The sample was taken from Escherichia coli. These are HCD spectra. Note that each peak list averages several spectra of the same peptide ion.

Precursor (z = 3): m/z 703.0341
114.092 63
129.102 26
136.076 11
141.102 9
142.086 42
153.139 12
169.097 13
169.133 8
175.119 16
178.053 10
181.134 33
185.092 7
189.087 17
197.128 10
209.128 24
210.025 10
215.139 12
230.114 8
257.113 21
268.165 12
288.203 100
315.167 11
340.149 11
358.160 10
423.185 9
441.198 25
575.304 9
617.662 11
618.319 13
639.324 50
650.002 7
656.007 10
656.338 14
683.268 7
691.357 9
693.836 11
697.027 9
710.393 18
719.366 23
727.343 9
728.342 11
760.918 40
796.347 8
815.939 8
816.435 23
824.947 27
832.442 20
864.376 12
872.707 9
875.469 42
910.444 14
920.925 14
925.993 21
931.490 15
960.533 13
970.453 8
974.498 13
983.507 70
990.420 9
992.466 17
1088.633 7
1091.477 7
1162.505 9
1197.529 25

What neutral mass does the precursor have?
Neutral mass: 2106.080 Da; formula: (m/z − 1.00728) × 3.

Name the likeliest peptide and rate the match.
{"[+42.0106]-VDTTQTTTEKKLTQSDIR": 0.99}

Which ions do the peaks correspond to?
* 175.119 = y1 +R
* 288.203 = y2 +I
* 618.319 = y5 +QSD
* 719.366 = y6 +T
* 1088.633 = y9 +KKL
* 710.393 = y12^2 +TTE
* 760.918 = y13^2 +T
* 824.947 = y14^2 +Q
* 875.469 = y15^2 +T
* 925.993 = y16^2 +T
* 617.662 = y16^3
* 983.507 = y17^2 +D
* 656.007 = y17^3
* 142.086 = b1 +[+42.0106]-V
* 257.113 = b2 +D
* 358.160 = b3 +T
* 910.444 = b16^2
* 815.939 = y14-H2O^2
* 816.435 = y14-NH3^2
* 974.498 = y17-H2O^2
* 340.149 = b3-H2O
* 441.198 = b4-H2O
* 114.092 = a1
* 697.027 = precursor-H2O^3
* 197.128 = int(LT-H2O)
* 215.139 = int(LT)
* 230.114 = int(TQ)
* 656.338 = y17^3+i